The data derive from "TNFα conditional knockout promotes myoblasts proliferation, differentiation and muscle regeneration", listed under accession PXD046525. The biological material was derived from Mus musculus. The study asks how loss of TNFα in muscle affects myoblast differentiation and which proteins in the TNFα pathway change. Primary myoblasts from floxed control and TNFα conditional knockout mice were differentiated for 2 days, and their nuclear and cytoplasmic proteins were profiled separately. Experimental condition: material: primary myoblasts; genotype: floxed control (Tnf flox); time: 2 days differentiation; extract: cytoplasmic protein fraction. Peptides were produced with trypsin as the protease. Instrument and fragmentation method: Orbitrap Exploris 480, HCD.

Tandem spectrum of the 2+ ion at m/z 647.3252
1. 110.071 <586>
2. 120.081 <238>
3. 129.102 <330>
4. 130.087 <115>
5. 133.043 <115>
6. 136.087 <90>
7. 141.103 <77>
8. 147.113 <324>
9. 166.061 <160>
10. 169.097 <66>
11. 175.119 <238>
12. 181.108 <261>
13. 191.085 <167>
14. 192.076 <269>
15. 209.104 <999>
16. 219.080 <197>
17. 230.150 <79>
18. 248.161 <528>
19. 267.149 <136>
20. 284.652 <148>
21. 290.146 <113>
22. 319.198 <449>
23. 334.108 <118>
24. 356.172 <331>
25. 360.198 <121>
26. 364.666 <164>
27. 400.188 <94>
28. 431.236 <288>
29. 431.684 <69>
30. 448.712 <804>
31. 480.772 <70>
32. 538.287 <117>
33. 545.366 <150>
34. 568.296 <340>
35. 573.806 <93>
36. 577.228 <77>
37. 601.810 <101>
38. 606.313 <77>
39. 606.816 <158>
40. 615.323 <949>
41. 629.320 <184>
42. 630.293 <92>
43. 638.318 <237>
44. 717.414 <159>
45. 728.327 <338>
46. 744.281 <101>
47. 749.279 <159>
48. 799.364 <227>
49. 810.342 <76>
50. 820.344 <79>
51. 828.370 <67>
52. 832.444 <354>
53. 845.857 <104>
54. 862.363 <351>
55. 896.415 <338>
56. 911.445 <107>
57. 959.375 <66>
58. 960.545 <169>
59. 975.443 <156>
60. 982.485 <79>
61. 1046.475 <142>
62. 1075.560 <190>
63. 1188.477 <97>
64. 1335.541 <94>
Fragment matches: y1 +K = 147.11, y2 +T = 248.16, y3 +A = 319.20, y5 +LI = 545.37, y7 +GD = 717.41, y8 +D = 832.44, y9 +K = 960.55, y9++ = 480.77, y10 +D = 1075.56, y10++ = 538.29, y11++ +A = 573.81, b2 +M[+15.9949]A = 219.08, b3 +D = 334.11, b5 +KD = 577.23, b7 +GD = 749.28, b8 +L = 862.36, b8++ = 431.68, b9 +I = 975.44, b10 +A = 1046.48, y1-H2O = 129.10, y1-NH3 = 130.09, y2-H2O = 230.15, b9-CH4SO = 911.45, b10-CH4SO = 982.49, a2 = 191.09, precursor-CH4SO++ = 615.32, precursor-H2O++ = 638.32
Interpretation: M[+15.9949]ADKDGDLIATK
How sure: confident
Mods: oxidation on M1 | Formula: C53H92N14O21S | Precursor mass error: +5.9 ppm | Matched intensity: 43% | Protein: Calumenin (Calu, O35887) | Position in protein: 162-173 | Order taken from the database: G6-D7
Looks chimeric with: AHFFTQGSAHSDTTSDPAC[+57.0215]HAANR (4+), giving y1 = 175.12, b2 = 209.10, b3 = 356.17, y3 = 360.20, y4 = 431.24, y5 = 568.30, y6 = 728.33, y7 = 799.36, y8 = 896.42